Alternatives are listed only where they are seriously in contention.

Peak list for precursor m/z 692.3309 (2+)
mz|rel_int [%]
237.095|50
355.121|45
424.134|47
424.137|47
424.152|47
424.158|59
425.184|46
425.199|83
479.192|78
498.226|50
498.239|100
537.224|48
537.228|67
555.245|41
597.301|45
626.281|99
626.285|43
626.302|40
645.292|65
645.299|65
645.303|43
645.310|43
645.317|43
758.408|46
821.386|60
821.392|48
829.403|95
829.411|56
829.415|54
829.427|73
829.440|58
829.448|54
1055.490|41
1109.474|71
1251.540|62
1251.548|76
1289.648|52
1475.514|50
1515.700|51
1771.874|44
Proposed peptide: (pyro)-QQDSIAIFSPTHG
Estimated confidence: 90%
Theoretical neutral mass: 1382.6466 Da
Intensity explained: 20%
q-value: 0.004
From protein: CD226 antigen (CD226, Q15762)
Position in protein: 56-68
Measured neutral mass: 1382.647 Da
Order not shown by the fragments: Q1-D3, S4-I5, S9-G13
Explained peaks:
y5 498.23
y6 645.30
y8 829.42
b3 355.12
b5 555.25
b6 626.28
b4-H2O 424.15
b5-H2O 537.23

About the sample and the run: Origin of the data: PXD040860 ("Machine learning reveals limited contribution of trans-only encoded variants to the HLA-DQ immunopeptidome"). Material from Homo sapiens was analysed. Conditions of this sample: run type: fraction series; strain: IHW09072; material: HLA-homozygous B lymphoblastoid cells; medium: RPMI with 15% fetal bovine serum and sodium pyruvate; extract: HLA-DQ-bound peptides (SPVL3 antibody affinity eluate); fraction: RP-HPLC fraction 22. The peptides were not produced by a protease digestion step. Analysis was carried out on TripleTOF 5600.